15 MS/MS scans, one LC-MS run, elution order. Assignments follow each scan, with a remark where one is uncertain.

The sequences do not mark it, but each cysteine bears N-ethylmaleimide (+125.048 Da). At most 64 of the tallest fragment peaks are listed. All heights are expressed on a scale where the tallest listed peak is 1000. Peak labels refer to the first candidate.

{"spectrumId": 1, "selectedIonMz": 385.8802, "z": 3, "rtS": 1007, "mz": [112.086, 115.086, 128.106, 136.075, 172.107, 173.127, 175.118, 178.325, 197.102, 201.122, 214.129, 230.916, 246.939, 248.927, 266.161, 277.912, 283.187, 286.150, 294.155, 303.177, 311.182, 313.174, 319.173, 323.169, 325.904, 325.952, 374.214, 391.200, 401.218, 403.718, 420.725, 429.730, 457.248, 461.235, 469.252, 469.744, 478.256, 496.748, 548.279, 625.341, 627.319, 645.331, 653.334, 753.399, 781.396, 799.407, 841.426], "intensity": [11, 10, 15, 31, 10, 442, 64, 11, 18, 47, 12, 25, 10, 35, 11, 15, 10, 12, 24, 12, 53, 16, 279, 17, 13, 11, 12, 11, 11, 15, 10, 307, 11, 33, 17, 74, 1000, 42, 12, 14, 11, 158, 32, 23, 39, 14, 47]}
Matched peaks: 175.118 -> y1, 303.177 -> y2, 374.214 -> y3, 548.279 -> y5, 645.331 -> y6, 323.169 -> y6^2+, 401.218 -> y7^2+, 429.730 -> y8^2+, 478.256 -> y9^2+, 319.173 -> y9^3+, 201.122 -> b2, 286.150 -> y2-17, 627.319 -> y6-18, 841.426 -> y8-17, 420.725 -> y8-18^2+, 469.252 -> y9-18^2+, 469.744 -> y9-17^2+, 173.127 -> a2, 214.129 -> internal-GR, 311.182 -> internal-PGR, 112.086 -> imm(R-17)
Sequence: SLPGRPSSAQR (confidence 95%)
Explained intensity: 84% | Precursor neutral mass: 1154.619 Da

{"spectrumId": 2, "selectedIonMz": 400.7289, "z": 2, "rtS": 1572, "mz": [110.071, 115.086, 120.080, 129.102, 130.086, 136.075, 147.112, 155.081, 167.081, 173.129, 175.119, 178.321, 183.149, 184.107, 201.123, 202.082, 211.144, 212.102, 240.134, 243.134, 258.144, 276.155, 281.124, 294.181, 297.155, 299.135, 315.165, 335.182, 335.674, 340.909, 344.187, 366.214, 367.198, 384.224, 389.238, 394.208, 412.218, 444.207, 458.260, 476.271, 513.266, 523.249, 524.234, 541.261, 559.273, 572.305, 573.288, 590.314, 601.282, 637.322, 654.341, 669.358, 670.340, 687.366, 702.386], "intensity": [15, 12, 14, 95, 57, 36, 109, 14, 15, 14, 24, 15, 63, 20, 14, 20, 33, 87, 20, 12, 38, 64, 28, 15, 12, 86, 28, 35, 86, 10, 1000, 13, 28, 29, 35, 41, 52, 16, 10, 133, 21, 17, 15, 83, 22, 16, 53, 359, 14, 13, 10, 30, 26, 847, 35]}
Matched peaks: 147.112 -> y1, 276.155 -> y2, 389.238 -> y3, 476.271 -> y4, 590.314 -> y5, 687.366 -> y6, 344.187 -> y6^2+, 211.144 -> b2, 412.218 -> b4, 654.341 -> b6, 129.102 -> y1-18, 130.086 -> y1-17, 258.144 -> y2-18, 458.260 -> y4-18, 572.305 -> y5-18, 573.288 -> y5-17, 669.358 -> y6-18, 670.340 -> y6-17, 335.182 -> y6-18^2+, 335.674 -> y6-17^2+, 394.208 -> b4-18, 637.322 -> b6-17, 183.149 -> a2, 384.224 -> a4, 173.129 -> internal-SL-28, 184.107 -> internal-PN-28, 201.123 -> internal-SL, 202.082 -> internal-NS, 212.102 -> internal-PN, 243.134 -> internal-LE, 281.124 -> internal-PNS-18, 297.155 -> internal-NSL-18, 299.135 -> internal-PNS, 315.165 -> internal-NSL, 444.207 -> internal-NSLE, 541.261 -> internal-PNSLE
Sequence: LPNSLEK (confidence 95%)
Explained intensity: 91% | Precursor neutral mass: 799.443 Da

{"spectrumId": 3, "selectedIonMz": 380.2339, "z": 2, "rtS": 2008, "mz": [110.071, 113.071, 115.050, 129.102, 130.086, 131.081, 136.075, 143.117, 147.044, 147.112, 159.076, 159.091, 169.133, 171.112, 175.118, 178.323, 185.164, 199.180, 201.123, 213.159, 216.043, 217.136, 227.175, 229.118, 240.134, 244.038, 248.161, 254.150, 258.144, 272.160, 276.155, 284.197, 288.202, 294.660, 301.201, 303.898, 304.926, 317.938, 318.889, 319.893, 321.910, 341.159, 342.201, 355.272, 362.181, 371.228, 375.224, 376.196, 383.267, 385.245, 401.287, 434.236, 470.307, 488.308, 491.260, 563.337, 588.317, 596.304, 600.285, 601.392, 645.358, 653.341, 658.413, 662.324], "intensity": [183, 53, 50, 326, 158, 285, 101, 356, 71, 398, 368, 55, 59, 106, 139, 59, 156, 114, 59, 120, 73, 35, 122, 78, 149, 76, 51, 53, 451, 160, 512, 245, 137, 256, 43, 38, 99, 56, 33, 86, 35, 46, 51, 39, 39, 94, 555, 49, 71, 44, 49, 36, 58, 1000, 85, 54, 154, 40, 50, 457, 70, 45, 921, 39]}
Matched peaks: 147.112 -> y1, 276.155 -> y2, 375.224 -> y3, 488.308 -> y4, 601.392 -> y5, 301.201 -> y5^2+, 658.413 -> y6, 159.076 -> b2, 272.160 -> b3, 385.245 -> b4, 129.102 -> y1-18, 130.086 -> y1-17, 258.144 -> y2-18, 254.150 -> b3-18, 131.081 -> a2, 371.228 -> prec-18^2+, 143.117 -> internal-GI-28, 171.112 -> internal-GI, 185.164 -> internal-LV-28, 199.180 -> internal-IL-28, 201.123 -> internal-VE-28, 213.159 -> internal-LV, 227.175 -> internal-IL, 229.118 -> internal-VE, 284.197 -> internal-GIL, 342.201 -> internal-LVE, 383.267 -> internal-GILV
Sequence: TGILVEK (confidence 95%)
Explained intensity: 73% | Precursor neutral mass: 758.453 Da

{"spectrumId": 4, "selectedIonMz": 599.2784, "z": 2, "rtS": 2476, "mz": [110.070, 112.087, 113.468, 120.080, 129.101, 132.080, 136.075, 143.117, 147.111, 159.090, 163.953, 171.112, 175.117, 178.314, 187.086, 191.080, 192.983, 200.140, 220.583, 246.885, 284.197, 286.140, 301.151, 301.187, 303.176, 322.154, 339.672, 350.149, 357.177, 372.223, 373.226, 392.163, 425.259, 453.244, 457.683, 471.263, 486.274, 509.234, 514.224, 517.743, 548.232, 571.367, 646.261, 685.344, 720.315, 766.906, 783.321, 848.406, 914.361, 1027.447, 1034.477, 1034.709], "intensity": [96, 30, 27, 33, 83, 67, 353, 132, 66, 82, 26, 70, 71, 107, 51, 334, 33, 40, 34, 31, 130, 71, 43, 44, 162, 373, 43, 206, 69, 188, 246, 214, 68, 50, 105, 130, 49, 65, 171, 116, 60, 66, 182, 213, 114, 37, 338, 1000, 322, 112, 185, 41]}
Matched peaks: 147.111 -> y1, 301.187 -> y3, 685.344 -> y5, 848.406 -> y6, 1034.477 -> y7, 517.743 -> y7^2+, 350.149 -> b2, 129.101 -> y1-18, 509.234 -> y7-17^2+, 322.154 -> a2, 112.087 -> imm(R-17), 136.075 -> imm(Y), 159.090 -> imm(W)
Sequence: YWYCRPGK (confidence 80%)
Precursor neutral mass: 1196.542 Da

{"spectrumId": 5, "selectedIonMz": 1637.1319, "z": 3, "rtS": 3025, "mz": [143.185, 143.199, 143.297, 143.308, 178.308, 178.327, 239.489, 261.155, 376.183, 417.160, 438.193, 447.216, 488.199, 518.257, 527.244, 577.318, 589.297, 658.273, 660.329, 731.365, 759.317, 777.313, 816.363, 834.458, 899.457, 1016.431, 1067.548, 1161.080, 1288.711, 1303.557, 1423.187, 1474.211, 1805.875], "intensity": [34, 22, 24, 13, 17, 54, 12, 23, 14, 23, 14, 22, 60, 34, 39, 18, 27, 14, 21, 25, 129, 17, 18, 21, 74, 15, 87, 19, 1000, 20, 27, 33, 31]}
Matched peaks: -
Sequence: none found
Precursor neutral mass: 4908.374 Da

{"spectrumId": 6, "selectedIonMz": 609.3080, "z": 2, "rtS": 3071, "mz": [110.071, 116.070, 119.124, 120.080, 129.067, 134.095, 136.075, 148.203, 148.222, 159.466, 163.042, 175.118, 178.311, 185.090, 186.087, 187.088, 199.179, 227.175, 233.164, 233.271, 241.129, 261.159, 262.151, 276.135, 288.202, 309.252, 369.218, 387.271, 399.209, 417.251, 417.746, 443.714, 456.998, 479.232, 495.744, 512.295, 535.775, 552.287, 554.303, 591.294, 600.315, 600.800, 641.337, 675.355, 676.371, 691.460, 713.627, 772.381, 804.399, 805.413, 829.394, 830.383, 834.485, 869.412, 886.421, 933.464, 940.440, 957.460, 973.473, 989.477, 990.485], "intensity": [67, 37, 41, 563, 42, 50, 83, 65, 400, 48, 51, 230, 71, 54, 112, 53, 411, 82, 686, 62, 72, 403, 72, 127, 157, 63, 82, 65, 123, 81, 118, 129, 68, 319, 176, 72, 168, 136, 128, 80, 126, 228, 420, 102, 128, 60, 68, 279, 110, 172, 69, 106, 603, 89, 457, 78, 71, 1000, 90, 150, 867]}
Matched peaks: -
Sequence: unknown
Precursor neutral mass: 1216.601 Da

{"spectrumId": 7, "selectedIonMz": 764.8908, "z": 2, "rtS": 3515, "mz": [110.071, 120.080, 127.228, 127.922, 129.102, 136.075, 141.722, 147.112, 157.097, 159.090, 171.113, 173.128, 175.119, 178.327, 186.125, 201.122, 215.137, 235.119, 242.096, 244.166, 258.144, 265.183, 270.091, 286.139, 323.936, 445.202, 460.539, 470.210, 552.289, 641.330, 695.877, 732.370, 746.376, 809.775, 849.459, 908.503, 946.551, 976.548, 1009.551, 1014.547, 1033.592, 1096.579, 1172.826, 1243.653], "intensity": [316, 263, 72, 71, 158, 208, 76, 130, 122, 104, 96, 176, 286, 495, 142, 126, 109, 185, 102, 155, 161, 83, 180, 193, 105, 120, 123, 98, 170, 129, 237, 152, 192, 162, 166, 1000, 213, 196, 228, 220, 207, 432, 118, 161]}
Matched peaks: 175.119 -> y1, 641.330 -> y5, 908.503 -> y8, 1009.551 -> y9, 1096.579 -> y10, 1243.653 -> y11, 286.139 -> b3, 258.144 -> a3, 110.071 -> imm(H), 120.080 -> imm(F)
Sequence: DGIFSTPAVSHEIR (confidence 90%)
Explained intensity: 38% | Precursor neutral mass: 1527.767 Da

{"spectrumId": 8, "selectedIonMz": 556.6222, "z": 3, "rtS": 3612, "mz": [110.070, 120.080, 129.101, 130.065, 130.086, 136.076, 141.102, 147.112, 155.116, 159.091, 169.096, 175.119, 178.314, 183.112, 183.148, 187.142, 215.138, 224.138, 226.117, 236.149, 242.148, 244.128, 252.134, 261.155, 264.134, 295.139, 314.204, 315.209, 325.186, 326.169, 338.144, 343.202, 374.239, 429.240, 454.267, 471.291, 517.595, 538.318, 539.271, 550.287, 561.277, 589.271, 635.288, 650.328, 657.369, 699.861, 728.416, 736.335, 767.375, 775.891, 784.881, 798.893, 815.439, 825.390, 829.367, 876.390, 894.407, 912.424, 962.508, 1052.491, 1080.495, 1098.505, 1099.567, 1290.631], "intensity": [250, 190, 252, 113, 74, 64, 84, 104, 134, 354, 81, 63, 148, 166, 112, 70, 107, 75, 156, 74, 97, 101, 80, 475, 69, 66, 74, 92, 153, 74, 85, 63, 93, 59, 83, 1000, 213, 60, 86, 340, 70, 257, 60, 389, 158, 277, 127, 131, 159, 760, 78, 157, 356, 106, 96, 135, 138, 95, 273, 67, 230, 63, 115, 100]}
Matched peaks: -
Sequence: no peptide assigned
Precursor neutral mass: 1666.845 Da

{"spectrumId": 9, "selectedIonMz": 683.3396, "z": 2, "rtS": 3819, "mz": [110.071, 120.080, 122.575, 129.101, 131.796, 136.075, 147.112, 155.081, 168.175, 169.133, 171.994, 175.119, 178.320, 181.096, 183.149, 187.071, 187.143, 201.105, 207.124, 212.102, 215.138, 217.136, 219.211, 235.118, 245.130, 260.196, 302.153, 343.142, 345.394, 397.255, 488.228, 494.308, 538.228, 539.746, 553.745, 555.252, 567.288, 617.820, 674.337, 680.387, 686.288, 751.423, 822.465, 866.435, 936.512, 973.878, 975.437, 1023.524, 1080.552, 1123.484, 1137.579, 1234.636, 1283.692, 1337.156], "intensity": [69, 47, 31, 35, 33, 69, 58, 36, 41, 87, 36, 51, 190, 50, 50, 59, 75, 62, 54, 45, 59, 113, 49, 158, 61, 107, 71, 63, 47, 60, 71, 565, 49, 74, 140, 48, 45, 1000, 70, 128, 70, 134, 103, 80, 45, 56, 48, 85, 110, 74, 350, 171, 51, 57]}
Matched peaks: -
Sequence: no reliable match
Precursor neutral mass: 1364.665 Da

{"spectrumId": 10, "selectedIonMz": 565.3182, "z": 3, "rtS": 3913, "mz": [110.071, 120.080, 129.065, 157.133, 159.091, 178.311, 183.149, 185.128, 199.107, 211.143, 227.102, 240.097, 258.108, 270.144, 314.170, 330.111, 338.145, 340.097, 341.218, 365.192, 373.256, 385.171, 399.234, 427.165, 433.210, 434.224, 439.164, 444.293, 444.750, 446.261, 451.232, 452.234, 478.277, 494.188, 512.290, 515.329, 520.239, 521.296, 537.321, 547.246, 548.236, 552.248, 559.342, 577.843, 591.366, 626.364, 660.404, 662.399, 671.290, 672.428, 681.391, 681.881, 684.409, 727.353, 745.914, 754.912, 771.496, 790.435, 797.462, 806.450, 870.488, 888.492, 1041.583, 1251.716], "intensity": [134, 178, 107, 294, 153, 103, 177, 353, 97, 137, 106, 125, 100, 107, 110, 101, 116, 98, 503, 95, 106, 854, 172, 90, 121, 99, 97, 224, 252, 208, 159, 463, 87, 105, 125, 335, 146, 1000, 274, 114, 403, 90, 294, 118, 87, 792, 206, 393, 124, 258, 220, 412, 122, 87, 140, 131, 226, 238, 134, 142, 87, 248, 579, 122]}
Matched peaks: 373.256 -> y3, 444.293 -> y4, 515.329 -> y5, 662.399 -> y6, 888.492 -> y8, 444.750 -> y8^2+, 365.192 -> b3, 478.277 -> b4, 591.366 -> b5, 806.450 -> b7, 870.488 -> y8-18, 110.071 -> imm(H), 120.080 -> imm(F)
Sequence: LNHLLNTPEFAAVVR (confidence 98%)
Explained intensity: 17% | Precursor neutral mass: 1692.933 Da
Likely interfering peptide: LAEQPLPFHSTLLAR, 3+, precursor 564.99. Ions: 185.128 -> b2, 314.170 -> b3, 660.404 -> y6, 797.462 -> y7, 1041.583 -> y9, 1251.716 -> y11

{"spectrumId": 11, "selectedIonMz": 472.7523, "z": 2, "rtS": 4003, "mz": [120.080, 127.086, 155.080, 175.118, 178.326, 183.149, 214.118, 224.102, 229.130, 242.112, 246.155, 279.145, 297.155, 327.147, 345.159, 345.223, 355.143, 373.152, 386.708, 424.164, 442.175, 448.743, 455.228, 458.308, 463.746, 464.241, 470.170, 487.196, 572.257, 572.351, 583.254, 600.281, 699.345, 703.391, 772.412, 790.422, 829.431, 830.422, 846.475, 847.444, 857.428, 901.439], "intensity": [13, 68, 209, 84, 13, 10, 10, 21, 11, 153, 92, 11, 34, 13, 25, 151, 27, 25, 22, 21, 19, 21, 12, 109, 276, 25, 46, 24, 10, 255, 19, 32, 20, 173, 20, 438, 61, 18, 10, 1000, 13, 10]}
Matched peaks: 175.118 -> y1, 345.223 -> y3, 458.308 -> y4, 572.351 -> y5, 373.152 -> b3, 487.196 -> b4, 600.281 -> b5, 355.143 -> b3-18, 470.170 -> b4-17, 583.254 -> b5-17, 345.159 -> a3, 463.746 -> prec-18^2+, 464.241 -> prec-17^2+
Sequence: QM[Oxidation]PNLGLR (confidence 60%)
Precursor neutral mass: 943.490 Da

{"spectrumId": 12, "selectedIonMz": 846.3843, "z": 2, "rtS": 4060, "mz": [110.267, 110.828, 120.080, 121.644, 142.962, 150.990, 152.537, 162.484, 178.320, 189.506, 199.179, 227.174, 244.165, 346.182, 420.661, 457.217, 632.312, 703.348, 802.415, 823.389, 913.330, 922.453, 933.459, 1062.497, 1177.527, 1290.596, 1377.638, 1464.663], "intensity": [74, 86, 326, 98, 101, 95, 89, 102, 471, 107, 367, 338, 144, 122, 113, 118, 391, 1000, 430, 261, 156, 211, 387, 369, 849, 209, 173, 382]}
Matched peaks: -
Sequence: not identified
Precursor neutral mass: 1690.754 Da
Part of the spectrum fits: ILSSLDEMVASAQGNR, 2+, precursor 845.92. Ions: 227.174 -> b2, 346.182 -> y3, 632.312 -> y6, 703.348 -> y7, 802.415 -> y8, 933.459 -> y9, 1062.497 -> y10, 1177.527 -> y11, 1377.638 -> y13

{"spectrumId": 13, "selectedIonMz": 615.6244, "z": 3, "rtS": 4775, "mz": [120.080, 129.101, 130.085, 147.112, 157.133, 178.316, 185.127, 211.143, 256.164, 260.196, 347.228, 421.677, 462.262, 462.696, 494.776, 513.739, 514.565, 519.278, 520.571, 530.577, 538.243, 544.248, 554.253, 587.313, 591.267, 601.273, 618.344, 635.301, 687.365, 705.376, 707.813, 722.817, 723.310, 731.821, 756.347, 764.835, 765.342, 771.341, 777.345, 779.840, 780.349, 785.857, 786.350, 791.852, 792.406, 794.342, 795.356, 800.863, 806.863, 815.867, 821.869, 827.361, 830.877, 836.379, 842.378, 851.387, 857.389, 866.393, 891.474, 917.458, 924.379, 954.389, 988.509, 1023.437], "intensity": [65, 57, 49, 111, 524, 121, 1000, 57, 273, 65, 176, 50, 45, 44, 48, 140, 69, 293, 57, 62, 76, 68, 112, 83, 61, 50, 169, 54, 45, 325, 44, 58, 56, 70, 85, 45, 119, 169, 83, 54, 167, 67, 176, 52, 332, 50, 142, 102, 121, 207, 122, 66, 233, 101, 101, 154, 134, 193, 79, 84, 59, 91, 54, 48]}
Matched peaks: -
Sequence: no reliable match
Precursor neutral mass: 1843.851 Da

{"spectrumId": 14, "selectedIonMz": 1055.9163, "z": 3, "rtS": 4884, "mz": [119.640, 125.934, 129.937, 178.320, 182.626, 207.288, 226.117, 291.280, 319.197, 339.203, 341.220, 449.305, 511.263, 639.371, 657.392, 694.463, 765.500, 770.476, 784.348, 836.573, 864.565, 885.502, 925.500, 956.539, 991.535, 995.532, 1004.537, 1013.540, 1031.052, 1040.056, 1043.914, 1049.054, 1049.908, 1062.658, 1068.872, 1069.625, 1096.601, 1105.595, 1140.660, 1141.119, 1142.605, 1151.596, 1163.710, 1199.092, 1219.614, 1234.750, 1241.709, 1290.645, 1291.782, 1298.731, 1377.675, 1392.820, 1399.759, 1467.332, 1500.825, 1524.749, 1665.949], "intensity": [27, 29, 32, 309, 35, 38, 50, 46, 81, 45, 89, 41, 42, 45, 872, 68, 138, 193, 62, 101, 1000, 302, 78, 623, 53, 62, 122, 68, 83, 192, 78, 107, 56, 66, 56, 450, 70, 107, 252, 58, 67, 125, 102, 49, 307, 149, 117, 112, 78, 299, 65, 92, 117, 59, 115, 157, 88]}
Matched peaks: 319.197 -> y3, 657.392 -> y6, 770.476 -> y7, 885.502 -> y8, 956.539 -> y9, 1069.625 -> y10, 1140.660 -> y11, 1241.709 -> y12, 1298.731 -> y13, 1500.825 -> y15, 1151.596 -> y24^2+, 694.463 -> b6, 765.500 -> b7, 864.565 -> b8, 1062.658 -> b10, 1163.710 -> b11, 1234.750 -> b12, 1291.782 -> b13, 1392.820 -> b14, 1013.540 -> b21^2+, 1049.054 -> b22^2+, 1105.595 -> b23^2+, 1141.119 -> b24^2+, 925.500 -> b19-18^2+, 1004.537 -> b21-18^2+, 1040.056 -> b22-18^2+, 1096.601 -> b23-18^2+, 836.573 -> a8, 1049.908 -> prec-18^3+, 226.117 -> internal-PQ, 339.203 -> internal-IPQ
Sequence: TLRPLIAVPTTAGTGSETTGTAIADIPQLTAK (confidence 99%)
Explained intensity: 74% | Precursor neutral mass: 3164.727 Da

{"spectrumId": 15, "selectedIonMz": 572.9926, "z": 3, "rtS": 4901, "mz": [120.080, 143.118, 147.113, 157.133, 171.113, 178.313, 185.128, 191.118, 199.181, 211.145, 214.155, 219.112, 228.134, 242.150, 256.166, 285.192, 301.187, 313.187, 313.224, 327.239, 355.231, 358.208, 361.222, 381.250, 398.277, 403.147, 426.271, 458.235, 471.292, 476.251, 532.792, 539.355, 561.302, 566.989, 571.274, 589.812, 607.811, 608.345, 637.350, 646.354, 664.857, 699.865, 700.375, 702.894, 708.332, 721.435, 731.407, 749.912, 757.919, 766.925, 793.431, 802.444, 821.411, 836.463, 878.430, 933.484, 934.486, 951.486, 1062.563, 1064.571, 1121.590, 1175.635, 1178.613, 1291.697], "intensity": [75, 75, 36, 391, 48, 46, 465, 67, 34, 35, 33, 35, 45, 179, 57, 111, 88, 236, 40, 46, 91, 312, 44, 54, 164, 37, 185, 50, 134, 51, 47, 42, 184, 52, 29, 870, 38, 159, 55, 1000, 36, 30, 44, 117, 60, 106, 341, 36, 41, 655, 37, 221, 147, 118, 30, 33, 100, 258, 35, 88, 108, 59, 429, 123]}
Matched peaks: 147.113 -> y1, 301.187 -> y3, 358.208 -> y4, 471.292 -> y5, 721.435 -> y7, 361.222 -> y7^2+, 836.463 -> y8, 951.486 -> y9, 476.251 -> y9^2+, 1064.571 -> y10, 532.792 -> y10^2+, 1121.590 -> y11, 561.302 -> y11^2+, 1178.613 -> y12, 589.812 -> y12^2+, 1291.697 -> y13, 646.354 -> y13^2+, 702.894 -> y14^2+, 731.407 -> y15^2+, 766.925 -> y16^2+, 802.444 -> y17^2+, 185.128 -> b2, 256.166 -> b3, 313.187 -> b4, 426.271 -> b5, 539.355 -> b6, 933.484 -> y9-18, 637.350 -> y13-18^2+, 757.919 -> y16-18^2+, 793.431 -> y17-18^2+, 157.133 -> a2, 285.192 -> a4, 398.277 -> a5, 566.989 -> prec-18^3+, 143.118 -> internal-GI-28, 171.113 -> internal-GI, 228.134 -> internal-LGG, 242.150 -> internal-AGI, 355.231 -> internal-AGIL
Sequence: LAAGILGGLDDIHIGPGK (confidence 99%)
Explained intensity: 85% | Precursor neutral mass: 1715.956 Da

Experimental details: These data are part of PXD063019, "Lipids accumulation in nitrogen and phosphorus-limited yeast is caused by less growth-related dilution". Species listed for the study: Yarrowia lipolytica and Rhodotorula toruloides. Conditions of this sample: strain: IFO0880; material: cells; method: label-free data-dependent acquisition, Orbitrap Fusion Lumos. Proteolysis was carried out with trypsin. Fragmented using HCD.